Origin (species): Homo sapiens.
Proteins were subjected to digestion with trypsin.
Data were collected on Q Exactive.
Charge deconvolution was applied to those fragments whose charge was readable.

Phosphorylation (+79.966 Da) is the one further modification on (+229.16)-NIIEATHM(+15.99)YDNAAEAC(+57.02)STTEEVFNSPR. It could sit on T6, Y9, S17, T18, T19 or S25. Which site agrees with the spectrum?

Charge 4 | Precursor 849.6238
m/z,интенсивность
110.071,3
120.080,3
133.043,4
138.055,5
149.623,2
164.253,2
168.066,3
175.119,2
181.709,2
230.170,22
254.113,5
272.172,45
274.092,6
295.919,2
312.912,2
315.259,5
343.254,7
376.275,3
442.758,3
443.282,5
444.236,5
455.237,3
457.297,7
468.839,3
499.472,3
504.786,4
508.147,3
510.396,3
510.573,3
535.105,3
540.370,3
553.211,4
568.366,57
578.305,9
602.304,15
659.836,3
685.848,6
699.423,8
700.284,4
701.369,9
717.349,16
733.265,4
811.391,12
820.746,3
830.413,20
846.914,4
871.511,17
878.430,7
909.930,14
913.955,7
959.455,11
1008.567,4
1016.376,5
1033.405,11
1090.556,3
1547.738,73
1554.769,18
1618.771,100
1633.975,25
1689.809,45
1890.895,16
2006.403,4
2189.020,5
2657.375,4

So it is S25: (+229.16)-NIIEATHM(+15.99)YDNAAEAC(+57.02)STTEEVFNS(+79.97)PR. It is S25, and not T19, that fits y4 at 553.211 and y5 at 700.284. Evidence: y4 at 553.211 and y5 at 700.284. Fits S25. Does not fit T18. S25, not S17, is consistent with y4 at 553.211 and y5 at 700.284.

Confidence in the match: 0.98
Fragment matches:
| m/z | ion |
|---|---|
| 175.119 | y1 |
| 272.172 | y2 |
| 553.211 | y4 |
| 700.284 | y5 |
| 457.297 | b2 |
| 699.423 | b4 |
| 871.511 | b6 |
| 1008.567 | b7 |
| 504.786 | b7(2+) |
| 578.305 | b8(2+) |
| 659.836 | b9(2+) |
| 717.349 | b10(2+) |
| 1547.738 | b11 |
| 1618.771 | b12 |
| 1689.809 | b13 |
| 909.930 | b14(2+) |
| 455.237 | y4-H3PO4 |
| 602.304 | y5-H3PO4 |
| 701.369 | y6-H3PO4 |
| 830.413 | y7-H3PO4 |
| 959.455 | y8-H3PO4 |
| 1554.769 | b12-CH4SO |
| 110.071 | H immonium |
| 120.080 | F immonium |
| 133.043 | C(cam) immonium |
| 230.170 | tag ion |